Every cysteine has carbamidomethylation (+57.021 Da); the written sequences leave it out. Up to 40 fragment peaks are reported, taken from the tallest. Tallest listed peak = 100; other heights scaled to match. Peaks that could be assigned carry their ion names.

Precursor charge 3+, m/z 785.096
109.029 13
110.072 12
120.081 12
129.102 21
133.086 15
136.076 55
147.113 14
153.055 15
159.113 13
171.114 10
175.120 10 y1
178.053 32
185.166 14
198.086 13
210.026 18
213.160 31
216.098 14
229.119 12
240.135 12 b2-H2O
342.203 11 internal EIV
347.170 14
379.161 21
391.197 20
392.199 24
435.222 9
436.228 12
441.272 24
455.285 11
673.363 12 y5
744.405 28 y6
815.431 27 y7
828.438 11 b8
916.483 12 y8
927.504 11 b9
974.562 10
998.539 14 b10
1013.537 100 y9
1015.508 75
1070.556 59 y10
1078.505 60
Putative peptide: EKGVATEIVAVSVGPTAAQEQLR
Confidence: 90%
Mods: none
Formula: C101H173N29O35
Monoisotopic mass: 2352.2649 Da
Intensity explained: 34%
Bond coverage: 10 of 22
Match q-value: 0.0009
Neutral mass: 2352.266 Da
Residues the ladder does not order: E1-I8, V11-V13, Q19-L22

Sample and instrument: Proteolysis was carried out with trypsin. The data come from Orbitrap Fusion. Peaks come from MaxQuant's processed lists, in which most multiply charged fragments are given as 1+.